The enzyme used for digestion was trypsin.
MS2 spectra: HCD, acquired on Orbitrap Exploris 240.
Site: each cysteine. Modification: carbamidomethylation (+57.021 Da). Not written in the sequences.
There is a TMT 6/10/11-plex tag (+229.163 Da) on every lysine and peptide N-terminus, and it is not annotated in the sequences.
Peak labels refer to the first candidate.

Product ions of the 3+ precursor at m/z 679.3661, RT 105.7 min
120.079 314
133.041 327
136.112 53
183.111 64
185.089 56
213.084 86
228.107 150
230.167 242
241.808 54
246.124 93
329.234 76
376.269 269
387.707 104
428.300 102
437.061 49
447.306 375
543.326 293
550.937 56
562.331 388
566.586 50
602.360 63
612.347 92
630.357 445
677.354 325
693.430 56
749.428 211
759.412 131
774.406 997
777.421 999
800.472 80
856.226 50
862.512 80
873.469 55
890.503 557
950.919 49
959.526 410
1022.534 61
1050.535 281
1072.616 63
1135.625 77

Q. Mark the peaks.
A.
* 120.079 = imm(F)
* 133.041 = imm(C(cam))
* 185.089 = internal PD-CO
* 213.084 = internal PD
* 230.167 = whole tag
* 329.234 = b1
* 376.269 = y1
* 387.707 = y5^2
* 428.300 = b2
* 447.306 = y2
* 543.326 = b3
* 562.331 = y3
* 602.360 = a4
* 612.347 = b4-H2O
* 630.357 = b4
* 677.354 = y4
* 749.428 = a5
* 759.412 = b5-H2O
* 774.406 = y5
* 777.421 = b5
* 862.512 = a6
* 873.469 = y6
* 890.503 = b6
* 1022.534 = a7
* 1050.535 = b7

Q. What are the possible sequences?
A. VVN[Deamidated]SFLCLVPDDAK
Confidence: 0.99